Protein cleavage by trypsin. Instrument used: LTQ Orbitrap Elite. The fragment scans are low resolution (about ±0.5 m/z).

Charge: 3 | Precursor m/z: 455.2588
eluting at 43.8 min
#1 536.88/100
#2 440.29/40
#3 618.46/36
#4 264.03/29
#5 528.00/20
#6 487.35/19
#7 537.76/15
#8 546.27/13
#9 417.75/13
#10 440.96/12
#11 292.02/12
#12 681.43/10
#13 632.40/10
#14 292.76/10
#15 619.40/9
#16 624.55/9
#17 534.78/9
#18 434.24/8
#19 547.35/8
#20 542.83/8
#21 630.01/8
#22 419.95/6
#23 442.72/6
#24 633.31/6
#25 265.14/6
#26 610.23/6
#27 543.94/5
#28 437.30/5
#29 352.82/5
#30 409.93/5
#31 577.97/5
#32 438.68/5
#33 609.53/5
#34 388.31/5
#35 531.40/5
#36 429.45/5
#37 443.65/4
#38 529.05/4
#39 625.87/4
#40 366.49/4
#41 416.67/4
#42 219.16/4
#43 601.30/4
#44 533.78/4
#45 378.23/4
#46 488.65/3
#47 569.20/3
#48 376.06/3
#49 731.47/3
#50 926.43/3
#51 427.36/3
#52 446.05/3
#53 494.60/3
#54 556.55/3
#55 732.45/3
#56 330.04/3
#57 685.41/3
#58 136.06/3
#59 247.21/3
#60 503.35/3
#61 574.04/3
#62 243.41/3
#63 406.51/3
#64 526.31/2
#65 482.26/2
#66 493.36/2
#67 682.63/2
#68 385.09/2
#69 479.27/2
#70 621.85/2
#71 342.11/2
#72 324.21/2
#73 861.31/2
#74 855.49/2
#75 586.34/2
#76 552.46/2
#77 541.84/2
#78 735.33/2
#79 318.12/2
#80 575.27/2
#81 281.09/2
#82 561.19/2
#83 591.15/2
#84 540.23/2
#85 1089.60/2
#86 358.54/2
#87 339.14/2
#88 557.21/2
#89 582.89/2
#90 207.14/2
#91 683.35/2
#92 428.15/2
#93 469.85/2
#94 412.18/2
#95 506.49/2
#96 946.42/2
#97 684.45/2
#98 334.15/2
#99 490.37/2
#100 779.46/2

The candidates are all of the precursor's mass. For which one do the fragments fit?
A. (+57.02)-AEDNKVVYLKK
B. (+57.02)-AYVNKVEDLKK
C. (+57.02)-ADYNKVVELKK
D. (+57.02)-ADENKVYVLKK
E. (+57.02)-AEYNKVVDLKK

(B)

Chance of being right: 0.85
Explained peaks:
m/z 136.06: imm(Y)
m/z 264.03: a2+
m/z 292.02: b2+
m/z 388.31: y3+
m/z 487.35: y8++ or b4-H2O+
m/z 503.35: y4+
m/z 528.00: y9-H2O++
m/z 536.88: y9++
m/z 618.46: y10++
m/z 632.40: y5+
m/z 731.47: y6+
m/z 861.31: b7+
m/z 1089.60: b9+